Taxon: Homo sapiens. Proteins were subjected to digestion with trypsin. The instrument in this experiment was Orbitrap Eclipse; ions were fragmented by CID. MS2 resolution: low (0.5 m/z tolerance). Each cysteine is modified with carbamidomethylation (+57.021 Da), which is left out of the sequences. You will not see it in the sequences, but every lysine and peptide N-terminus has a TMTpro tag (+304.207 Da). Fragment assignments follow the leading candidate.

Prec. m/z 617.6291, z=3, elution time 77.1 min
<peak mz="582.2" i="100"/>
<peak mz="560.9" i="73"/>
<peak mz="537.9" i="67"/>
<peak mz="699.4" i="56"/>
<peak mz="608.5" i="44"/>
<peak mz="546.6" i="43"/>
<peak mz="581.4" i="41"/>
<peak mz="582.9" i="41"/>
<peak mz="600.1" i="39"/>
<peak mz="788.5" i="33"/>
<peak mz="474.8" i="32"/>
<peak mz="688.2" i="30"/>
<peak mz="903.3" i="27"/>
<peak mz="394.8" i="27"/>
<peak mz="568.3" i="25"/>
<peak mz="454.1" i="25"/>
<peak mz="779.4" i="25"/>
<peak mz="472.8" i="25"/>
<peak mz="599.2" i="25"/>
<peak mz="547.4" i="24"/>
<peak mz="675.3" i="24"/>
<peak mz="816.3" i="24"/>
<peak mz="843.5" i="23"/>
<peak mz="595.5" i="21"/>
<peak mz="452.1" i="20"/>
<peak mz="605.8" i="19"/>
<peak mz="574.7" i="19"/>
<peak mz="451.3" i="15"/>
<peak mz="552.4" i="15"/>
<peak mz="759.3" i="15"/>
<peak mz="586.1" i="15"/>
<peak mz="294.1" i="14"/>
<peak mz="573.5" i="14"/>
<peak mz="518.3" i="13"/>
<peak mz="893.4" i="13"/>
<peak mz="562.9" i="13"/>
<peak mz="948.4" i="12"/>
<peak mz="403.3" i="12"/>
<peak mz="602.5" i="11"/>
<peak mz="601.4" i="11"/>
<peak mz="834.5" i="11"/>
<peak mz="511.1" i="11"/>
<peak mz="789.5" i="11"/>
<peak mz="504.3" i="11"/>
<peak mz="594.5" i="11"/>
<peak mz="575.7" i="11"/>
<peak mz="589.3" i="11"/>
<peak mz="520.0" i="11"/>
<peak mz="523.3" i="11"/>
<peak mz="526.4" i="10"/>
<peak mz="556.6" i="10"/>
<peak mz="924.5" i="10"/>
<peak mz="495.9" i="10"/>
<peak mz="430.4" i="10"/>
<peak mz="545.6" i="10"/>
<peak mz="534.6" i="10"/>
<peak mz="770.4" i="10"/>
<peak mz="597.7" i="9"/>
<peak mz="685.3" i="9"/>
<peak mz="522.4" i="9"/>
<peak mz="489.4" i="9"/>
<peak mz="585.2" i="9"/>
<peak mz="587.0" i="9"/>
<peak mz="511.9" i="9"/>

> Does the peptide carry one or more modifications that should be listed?
No, none.

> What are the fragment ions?
y2 +QF 294.1 | y3 +C 454.1 | y5 +AY 688.2 | y6 +A 759.3 | y7 +G 816.3 | y8 +S 903.3 | b2 +IE 547.4 | b3 +Q 675.3 | b4 +L 788.5 | b5++ +C 474.8 | b6++ +S 518.3 | b7++ +G 546.6 | b8++ +A 582.2 | b10++ +AY 699.4 | b11++ +C 779.4 | b12++ +Q 843.5 | y4-H2O 599.2 | b7-H2O++ 537.9 | b4-H2O or b11-H2O++ 770.4 | b4 isotope 789.5

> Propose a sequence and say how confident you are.
1. IEQLCSGAAYCQF | 0.99

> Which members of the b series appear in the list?
b2, b3, b4, b5, b6, b7, b8, b10, b11 and b12.

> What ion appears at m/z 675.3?
m/z 675.3 is b3: the first 3 residues (IEQ), charge 1+.

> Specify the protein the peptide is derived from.
Microtubule-associated protein RP/EB family member 1 (MAPRE1, Q15691), residues 35 to 47 (other genes whose proteins hold it: 1).